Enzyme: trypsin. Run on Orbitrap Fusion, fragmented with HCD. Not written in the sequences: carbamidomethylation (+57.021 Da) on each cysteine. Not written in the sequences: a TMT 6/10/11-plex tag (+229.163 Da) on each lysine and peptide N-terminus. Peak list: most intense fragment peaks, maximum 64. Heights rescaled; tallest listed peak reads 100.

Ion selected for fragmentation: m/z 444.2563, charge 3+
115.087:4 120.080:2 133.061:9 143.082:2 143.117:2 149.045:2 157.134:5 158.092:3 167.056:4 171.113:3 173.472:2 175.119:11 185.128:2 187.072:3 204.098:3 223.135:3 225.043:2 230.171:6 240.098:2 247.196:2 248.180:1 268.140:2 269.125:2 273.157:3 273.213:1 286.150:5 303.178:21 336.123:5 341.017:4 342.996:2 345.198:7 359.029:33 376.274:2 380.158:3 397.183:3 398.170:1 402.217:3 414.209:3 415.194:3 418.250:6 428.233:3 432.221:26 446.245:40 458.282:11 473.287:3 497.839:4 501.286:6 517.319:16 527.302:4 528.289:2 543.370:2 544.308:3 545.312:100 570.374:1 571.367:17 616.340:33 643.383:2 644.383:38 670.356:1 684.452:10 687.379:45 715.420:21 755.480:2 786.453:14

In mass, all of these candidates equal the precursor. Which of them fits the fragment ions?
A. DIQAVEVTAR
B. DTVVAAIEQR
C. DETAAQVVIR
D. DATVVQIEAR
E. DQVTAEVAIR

Choose B, DTVVAAIEQR. Matched b and y ions stand at 3 for A, 12 for B, 2 for C, 4 for D and 2 for E.

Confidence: 99%
Assignments:
ion	m/z
internal AA-CO	115.087
internal AA	143.082
internal VA-CO	143.117
internal AI-CO	157.134
y1-NH3	158.092
internal VA	171.113
y1	175.119
internal AI	185.128
intact tag	230.171
y4++	273.157
y2-NH3	286.150
y2	303.178
b1	345.198
y3-H2O	414.209
y3-NH3	415.194
a2	418.250
b2-H2O	428.233
y3	432.221
b2	446.245
a3	517.319
b3-H2O	527.302
b3	545.312
y5	616.340
b4	644.383
y6-NH3	670.356
y6	687.379
b5	715.420
b6	786.453